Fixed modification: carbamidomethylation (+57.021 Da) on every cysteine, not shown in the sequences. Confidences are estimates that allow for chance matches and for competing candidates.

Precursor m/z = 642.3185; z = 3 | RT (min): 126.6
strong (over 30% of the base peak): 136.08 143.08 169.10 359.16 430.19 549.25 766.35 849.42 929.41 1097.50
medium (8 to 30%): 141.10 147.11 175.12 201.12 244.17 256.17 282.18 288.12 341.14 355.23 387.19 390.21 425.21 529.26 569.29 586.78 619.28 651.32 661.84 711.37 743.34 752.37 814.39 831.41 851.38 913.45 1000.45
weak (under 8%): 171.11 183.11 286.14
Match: (+43.01)-VTDAVVTVPAYFNDSQR
ID confidence: 60%
Lower-ranked matches: none
Neutral mass: 1923.934 Da
Assignments:
175.12 y1 +R
390.21 y3 +SQ
619.28 y5 +ND
766.35 y6 +F
929.41 y7 +Y
1000.45 y8 +A
1097.50 y9 +P
549.25 y9++
143.08 b1 +(+43.01)-V
359.16 b3 +TD
430.19 b4 +A
529.26 b5 +V
341.14 b3-H2O
711.37 b7-H2O
141.10 internal-PA-CO
169.10 internal-PA
171.11 internal-AV
183.11 internal-VT-H2O
201.12 internal-VT
286.14 internal-DAV
288.12 internal-TDA
387.19 internal-TDAV
136.08 imm. Y

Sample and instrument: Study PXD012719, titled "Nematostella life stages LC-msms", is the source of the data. The specimen is from Nematostella vectensis. Protein cleavage by trypsin. Fragment spectra were generated by HCD and measured on Q Exactive.